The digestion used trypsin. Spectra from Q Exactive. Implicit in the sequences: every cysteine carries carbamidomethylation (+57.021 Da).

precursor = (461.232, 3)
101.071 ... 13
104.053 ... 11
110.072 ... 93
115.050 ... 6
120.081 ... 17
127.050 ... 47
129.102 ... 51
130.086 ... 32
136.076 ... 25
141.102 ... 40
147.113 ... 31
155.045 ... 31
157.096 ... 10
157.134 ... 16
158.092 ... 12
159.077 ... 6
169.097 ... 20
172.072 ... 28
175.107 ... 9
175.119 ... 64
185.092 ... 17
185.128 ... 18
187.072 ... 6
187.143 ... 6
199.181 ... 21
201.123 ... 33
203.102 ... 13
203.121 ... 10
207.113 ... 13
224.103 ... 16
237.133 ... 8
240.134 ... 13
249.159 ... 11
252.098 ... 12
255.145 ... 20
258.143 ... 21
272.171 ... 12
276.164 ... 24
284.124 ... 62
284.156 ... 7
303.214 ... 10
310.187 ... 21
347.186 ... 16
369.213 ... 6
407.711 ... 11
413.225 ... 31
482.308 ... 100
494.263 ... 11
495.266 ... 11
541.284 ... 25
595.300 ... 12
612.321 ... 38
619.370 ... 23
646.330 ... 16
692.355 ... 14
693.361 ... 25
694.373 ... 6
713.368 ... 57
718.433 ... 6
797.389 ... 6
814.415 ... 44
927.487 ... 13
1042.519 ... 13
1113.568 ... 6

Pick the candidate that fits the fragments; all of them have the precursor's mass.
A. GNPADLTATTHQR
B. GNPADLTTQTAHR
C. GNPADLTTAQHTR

Answer: C
Matches (b and y ions) = 9 for A, 9 for B and 12 for C.

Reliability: high
Annotated peaks: 101.071 [immonium Q]; 110.072 [immonium H]; 155.045 [b2-NH3]; 158.092 [y1-NH3]; 172.072 [b2]; 175.119 [y1]; 207.113 [y3²⁺]; 252.098 [b3-NH3]; 276.164 [y2]; 284.124 [internal PAD]; 407.711 [y7²⁺]; 413.225 [y3]; 541.284 [y4]; 595.300 [y5-NH3]; 612.321 [y5]; 713.368 [y6]; 797.389 [y7-NH3]; 814.415 [y7]; 1042.519 [y9]; 1113.568 [y10]